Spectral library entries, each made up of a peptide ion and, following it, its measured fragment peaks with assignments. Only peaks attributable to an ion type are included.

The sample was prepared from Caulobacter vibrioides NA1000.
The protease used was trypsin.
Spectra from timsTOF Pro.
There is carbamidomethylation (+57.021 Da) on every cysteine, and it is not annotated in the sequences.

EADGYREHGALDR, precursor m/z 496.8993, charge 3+
290.144 4 y2+
298.104 3 b3-H2O+
386.196 11 y3-NH3+
403.229 7 y3+
474.271 10 y4+
477.246 10 y8++
477.750 11 y8++ 13C
499.207 5 b9-H2O++
506.236 5 int GYRE
508.223 4 b9++
513.280 2 y5-H2O+
531.288 70 y5+
535.228 3 b10-NH3++
578.787 12 y10-NH3++
644.807 42 y11++
668.348 9 y6+
674.285 11 b6-H2O+
779.381 3 y7-H2O+
803.330 8 b7-H2O+
940.395 9 b8-H2O+
1116.563 11 y9+
1173.578 100 y10+
1270.571 14 y11-H2O+
1288.600 26 y11+
1359.647 41 y12+
How sure: confident

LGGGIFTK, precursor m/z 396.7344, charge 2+
228.133 3 b3+
230.151 5 y2-H2O+
248.161 14 y2+
318.179 4 int GIF
377.216 3 y3-H2O+
547.325 3 y5-H2O+
622.360 14 y6+
661.357 4 y7-H2O+
679.376 100 y7+
How sure: confident

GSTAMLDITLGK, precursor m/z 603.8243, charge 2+
204.135 6 y2+
228.101 9 b3-H2O+
286.122 6 int TAM-H2O
299.135 18 b4-H2O+
304.135 4 int TAM
317.145 4 b4+
317.216 7 y3+
418.267 30 y4+
430.171 7 b5-H2O+
531.349 12 y5+
646.377 63 y6+
676.299 5 b7+
759.462 100 y7+
890.501 91 y8+
961.540 30 y9+
1044.582 46 y10-H2O+
1062.588 22 y10+
How sure: confident

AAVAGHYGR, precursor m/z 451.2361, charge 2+
242.151 4 b3+
295.144 4 y5++
301.130 3 int HY
378.182 2 y3-NH3+
380.200 11 y7++
395.204 17 y3+
415.176 1 int GHYG
415.721 3 y8++
429.190 4 int AGHY
515.243 3 y4-NH3+
532.263 17 y4+
572.261 5 y5-NH3+
589.285 50 y5+
643.295 5 y6-NH3+
660.322 100 y6+
742.366 2 y7-NH3+
759.389 25 y7+
830.426 7 y8+
How sure: confident